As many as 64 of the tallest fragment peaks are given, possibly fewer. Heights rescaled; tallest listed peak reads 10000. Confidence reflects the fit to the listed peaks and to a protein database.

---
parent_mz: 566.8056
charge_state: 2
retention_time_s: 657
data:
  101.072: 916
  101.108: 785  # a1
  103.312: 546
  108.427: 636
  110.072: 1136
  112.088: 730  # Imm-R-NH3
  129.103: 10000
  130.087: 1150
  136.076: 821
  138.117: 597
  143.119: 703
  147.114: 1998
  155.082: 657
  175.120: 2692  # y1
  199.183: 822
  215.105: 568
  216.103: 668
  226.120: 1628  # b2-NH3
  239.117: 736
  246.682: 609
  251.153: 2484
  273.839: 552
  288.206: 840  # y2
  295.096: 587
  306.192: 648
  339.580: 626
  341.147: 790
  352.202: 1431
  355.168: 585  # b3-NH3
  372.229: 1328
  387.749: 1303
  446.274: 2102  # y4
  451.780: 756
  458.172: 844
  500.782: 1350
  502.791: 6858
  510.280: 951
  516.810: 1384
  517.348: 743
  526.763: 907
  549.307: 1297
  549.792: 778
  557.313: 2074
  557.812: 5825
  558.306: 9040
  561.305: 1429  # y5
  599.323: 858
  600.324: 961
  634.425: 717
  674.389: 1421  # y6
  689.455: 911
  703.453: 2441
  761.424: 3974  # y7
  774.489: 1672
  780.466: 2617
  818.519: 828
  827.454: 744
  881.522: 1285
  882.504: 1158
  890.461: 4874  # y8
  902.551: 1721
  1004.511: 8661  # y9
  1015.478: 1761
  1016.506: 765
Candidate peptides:
1) KNESLDSALR	firm, 99%
Molecular formula: C46H81N15O18; Calculated monoisotopic mass: 1131.5884 Da; Intensity explained: 26%; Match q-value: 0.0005; Taxon: Acididesulfobacillus acetoxydans; Neutral mass: 1131.597 Da; Cleavage: one end was not made by the enzyme; Order not shown by the fragments: S7-A8

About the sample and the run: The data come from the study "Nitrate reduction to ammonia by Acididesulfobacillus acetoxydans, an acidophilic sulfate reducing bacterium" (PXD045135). The sample derives from Acididesulfobacillus acetoxydans. Sample details: strain: DSM 29876; material: cells; medium: anoxic basal medium with glycerol and yeast extract; time: mid-exponential phase; treatment: sulfate as electron acceptor (20 mM sulfate). Digest: trypsin. The peptide ions were fragmented by HCD; the mass spectrometer was Orbitrap Exploris 480.